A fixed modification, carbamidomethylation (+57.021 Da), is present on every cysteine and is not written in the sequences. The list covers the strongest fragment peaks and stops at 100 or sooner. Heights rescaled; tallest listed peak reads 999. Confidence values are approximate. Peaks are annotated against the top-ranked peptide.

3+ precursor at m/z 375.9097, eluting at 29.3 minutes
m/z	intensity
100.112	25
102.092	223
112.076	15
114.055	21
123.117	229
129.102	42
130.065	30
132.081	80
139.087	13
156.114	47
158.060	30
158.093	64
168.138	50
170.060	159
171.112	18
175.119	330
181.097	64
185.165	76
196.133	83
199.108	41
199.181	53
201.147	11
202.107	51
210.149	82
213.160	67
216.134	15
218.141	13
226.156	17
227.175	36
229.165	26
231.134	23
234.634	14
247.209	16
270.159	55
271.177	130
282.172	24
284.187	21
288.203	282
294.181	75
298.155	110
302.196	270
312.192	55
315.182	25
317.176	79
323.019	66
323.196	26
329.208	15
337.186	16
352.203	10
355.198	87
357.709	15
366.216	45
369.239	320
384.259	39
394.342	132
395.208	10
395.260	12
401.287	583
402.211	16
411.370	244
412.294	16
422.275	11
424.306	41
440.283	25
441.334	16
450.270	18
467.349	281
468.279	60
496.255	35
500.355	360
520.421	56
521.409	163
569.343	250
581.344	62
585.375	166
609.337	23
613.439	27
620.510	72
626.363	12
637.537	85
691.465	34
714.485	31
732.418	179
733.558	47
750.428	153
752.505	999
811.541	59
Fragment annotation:
- 175.119: y1 +R
- 288.203: y2 +L
- 401.287: y3 +L
- 201.147: y3^2
- 500.355: y4 +V
- 613.439: y5 +L
- 714.485: y6 +T
- 811.541: y7 +P
- 315.182: b2 +WK
- 158.093: b2^2
- 626.363: b5 +PTL
- 271.177: y2-17
- 384.259: y3-17
- 298.155: b2-17
- 395.208: b3-17
- 496.255: b4-17
- 609.337: b5-17
- 294.181: int(PTL-18)
- 312.192: int(PTL)
- 440.283: int(KPTL)
Leading candidate: WKPTLVLLR
Match confidence: 0.99
Modified residues: none | Intensity explained: 28% | Backbone bonds with an ion: 7 of 8 | Protein: Actin-related protein 2/3 complex subunit (ACA1_373890, L8GH55) | Location: 93-101 | Protein's organism: Acanthamoeba castellanii | Order not fixed by the main ion series: W1-K2

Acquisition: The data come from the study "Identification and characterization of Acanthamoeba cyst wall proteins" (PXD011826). Organism of origin: Acanthamoeba castellanii str. Neff. Conditions of this sample: strain: Neff; material: purified mature cyst walls. The proteins underwent trypsin digestion.